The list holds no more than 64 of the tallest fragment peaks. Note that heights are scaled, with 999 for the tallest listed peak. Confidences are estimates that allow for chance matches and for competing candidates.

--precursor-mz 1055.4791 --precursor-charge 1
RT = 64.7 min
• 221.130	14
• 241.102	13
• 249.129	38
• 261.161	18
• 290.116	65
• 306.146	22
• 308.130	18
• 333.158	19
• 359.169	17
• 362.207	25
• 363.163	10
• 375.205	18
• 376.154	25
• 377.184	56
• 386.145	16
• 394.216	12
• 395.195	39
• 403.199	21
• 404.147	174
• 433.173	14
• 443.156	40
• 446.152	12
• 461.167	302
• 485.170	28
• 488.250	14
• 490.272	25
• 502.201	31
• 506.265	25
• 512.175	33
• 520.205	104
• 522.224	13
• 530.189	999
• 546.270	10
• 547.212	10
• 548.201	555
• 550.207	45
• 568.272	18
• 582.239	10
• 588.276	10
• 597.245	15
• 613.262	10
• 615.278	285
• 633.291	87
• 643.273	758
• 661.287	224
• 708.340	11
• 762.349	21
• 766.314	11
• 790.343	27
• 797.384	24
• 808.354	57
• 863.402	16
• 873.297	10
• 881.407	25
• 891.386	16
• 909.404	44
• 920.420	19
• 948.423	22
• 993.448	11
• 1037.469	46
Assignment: [Gln->pyro-Glu]-QEYGSIFTGA - 99%
PTMs: cyclisation to pyroglutamate on the N-terminus
Chemical formula: C48H66N10O17
Monoisotopic mass: 1054.4607 Da
Precursor error: +10.5 ppm
Intensity explained: 82%
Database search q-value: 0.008
Observed mass: 1054.472 Da
Interpreted peaks:
b5-H2O	530.189
b6-H2O	643.273
b5	548.201
b4	461.167
b6	661.287
b3	404.147
a5	520.205
a6	633.291
internal-YGS-H2O	290.116
b7	808.354
y4-H2O	377.184
prec-H2O	1037.469
b8	909.404
y4	395.195
internal-FT	249.129
b7-H2O	790.343
internal-IFT	362.207
y5-H2O	490.272
a3	376.154
a8	881.407
y8-H2O	797.384
b9-H2O	948.423
internal-FTG	306.146
internal-IF	261.161
internal-YGS	308.130
b8-H2O	891.386
a4	433.173
internal-FT-CO	221.130

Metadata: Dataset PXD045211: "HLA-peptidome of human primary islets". Sampled organism(s): Homo sapiens. Recorded for this sample: material: pancreatic islets; clinical group: non-diabetic donor; treatment: none (untreated); extract: HLA class I-bound peptides (W6/32 immunoprecipitation). No protease step here; the peptides were measured undigested. Spectrometer: timsTOF SCP.